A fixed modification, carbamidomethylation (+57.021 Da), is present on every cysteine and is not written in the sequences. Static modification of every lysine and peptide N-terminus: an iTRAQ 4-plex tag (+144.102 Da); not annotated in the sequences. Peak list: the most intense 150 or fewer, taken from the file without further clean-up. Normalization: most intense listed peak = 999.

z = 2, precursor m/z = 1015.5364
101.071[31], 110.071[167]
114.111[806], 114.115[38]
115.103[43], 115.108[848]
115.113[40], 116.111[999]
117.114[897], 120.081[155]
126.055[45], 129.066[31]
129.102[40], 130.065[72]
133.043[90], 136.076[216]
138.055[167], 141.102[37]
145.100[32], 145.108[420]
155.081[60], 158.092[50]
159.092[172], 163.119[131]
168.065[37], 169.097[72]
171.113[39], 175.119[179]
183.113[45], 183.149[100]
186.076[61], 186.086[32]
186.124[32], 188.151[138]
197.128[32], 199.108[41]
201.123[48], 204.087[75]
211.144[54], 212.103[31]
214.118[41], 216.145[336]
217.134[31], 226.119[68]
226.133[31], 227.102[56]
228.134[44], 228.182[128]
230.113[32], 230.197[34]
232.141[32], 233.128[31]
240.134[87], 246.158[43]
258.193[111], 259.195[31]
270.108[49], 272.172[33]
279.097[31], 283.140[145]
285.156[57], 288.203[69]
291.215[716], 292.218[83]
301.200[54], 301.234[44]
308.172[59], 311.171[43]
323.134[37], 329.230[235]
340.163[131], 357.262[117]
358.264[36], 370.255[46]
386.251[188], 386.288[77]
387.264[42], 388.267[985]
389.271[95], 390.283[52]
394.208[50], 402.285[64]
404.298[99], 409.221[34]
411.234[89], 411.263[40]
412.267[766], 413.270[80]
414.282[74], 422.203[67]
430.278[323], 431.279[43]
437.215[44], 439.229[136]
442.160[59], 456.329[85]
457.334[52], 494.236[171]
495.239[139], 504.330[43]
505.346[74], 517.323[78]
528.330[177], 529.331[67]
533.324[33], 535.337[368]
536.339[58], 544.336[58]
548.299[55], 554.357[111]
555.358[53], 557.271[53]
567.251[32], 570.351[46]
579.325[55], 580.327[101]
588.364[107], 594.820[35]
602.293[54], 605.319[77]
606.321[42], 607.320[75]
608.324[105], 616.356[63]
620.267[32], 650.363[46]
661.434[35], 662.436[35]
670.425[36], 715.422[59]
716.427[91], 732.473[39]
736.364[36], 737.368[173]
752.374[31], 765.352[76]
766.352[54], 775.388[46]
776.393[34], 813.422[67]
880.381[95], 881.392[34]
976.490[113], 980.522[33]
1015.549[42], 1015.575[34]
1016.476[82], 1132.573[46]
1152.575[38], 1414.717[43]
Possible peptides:
- ALTWPGQGVYYDFPK | secure, 99%
Calculated monoisotopic mass: 2029.0553 Da | Mass error: +1.5 ppm | Intensity explained: 61% | Backbone bonds with an ion: 11 of 14 | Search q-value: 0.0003 | Source protein: Sperm-associated microtubule inner protein 4 (Spmip4, Q9D5Y0) | Precursor neutral mass: 2029.058 Da
What each peak is: reporter ion 116.111, y2 388.267, reporter ion 117.114, reporter ion 115.108, reporter ion 114.111, b3-H2O 412.267, y1 291.215, whole tag 145.108, y3 535.337, b1 216.145, b3 430.278, b2 329.230, immonium Y 136.076, immonium W 159.092, immonium F 120.081, int PGQ 283.140, a1 188.151, int PGQGV 439.229, int PGQG 340.163, y6 976.490, a4 588.364, y2 iso1 389.271, y1 iso1 292.218, b3-H2O iso1 413.270, y3-H2O 517.323, y5 813.422, a3 402.285, b4 616.356, int PG 155.081, int YYD 442.160, y3 iso1 536.339, int QGV 285.156, int PGQGVY 602.293, int GQ-CO 158.092, y2-H2O 370.255, y4 650.363, y8 1132.573, a2 301.234, reporter ion 115.103, y11 1414.717, b3 iso1 431.279, reporter ion 115.113, reporter ion 114.115, int GQ 186.086, immonium Q 101.071, int YD 279.097

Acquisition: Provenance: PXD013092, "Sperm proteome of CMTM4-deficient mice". The sample derives from Mus musculus. Experimental condition: material: sperm; itraq mix: Cmtm4 knockout and wild type. Peptides were generated by digestion with trypsin. Which instrument? Q Exactive.